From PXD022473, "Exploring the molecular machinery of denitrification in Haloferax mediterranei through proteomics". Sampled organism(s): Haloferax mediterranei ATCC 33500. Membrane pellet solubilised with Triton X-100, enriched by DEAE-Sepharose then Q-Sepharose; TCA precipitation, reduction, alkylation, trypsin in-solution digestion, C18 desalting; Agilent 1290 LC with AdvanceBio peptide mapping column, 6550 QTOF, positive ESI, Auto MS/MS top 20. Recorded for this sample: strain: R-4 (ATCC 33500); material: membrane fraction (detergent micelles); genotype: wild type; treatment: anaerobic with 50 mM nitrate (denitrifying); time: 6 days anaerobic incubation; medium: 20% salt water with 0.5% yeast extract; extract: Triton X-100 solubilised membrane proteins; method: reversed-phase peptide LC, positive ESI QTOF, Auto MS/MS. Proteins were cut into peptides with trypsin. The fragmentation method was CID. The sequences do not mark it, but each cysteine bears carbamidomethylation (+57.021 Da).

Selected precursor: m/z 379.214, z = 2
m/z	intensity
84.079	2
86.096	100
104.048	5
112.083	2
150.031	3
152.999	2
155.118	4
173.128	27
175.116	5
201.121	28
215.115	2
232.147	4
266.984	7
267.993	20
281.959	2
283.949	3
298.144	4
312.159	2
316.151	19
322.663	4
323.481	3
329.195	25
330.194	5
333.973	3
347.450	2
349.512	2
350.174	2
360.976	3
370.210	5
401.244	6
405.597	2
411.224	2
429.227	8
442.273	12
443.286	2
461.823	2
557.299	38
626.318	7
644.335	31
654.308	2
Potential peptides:
1. LSDLPGR (99%)
Modifications: none; Calculated mass: 756.4130 Da; Matched intensity: 78%; Bond coverage: 5 of 6; Protein: 4Fe-4S dicluster domain-containing protein (hdrD, I3R150); Residues the ladder does not order: P5-G6
Ion assignments:
- 86.10: immonium L/I
- 173.13: a2
- 175.12: y1
- 201.12: b2
- 215.12: y2-NH3
- 298.14: b3-H2O
- 312.16: y3-NH3
- 316.15: b3
- 322.66: y6²⁺
- 329.20: y3
- 370.21: p-H2O²⁺
- 411.22: b4-H2O
- 429.23: b4
- 442.27: y4
- 557.30: y5
- 626.32: y6-H2O
- 644.34: y6